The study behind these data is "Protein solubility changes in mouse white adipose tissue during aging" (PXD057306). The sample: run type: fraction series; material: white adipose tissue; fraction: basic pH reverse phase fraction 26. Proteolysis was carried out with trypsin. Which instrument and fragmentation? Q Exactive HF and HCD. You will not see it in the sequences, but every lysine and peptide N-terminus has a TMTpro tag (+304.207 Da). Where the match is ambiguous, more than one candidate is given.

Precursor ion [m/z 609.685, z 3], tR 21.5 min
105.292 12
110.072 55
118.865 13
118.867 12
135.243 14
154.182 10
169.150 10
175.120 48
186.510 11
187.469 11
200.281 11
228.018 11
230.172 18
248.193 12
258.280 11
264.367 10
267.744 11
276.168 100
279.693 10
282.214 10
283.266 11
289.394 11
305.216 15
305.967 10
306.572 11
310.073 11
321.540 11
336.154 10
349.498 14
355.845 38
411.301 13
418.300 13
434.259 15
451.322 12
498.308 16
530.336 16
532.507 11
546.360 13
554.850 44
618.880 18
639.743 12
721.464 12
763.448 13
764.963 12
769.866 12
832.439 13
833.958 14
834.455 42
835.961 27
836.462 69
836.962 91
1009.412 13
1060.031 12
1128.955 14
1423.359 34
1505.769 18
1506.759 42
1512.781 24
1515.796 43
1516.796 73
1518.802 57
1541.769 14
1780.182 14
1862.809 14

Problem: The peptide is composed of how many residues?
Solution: 9 residues long.

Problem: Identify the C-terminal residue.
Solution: Residue: arginine (R).

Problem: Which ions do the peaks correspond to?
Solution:
y1+: 175.120
y2+: 276.168
y6+: 832.439
b1+: 434.259
b3++: 498.308
b4++: 554.850
b5++: 618.880
intact tag: 305.216

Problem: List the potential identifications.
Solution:
1. EKEIQWETR | confident

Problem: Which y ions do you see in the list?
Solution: y1, y2 and y6.

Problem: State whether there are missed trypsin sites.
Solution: The number of missed sites is 1: after K2.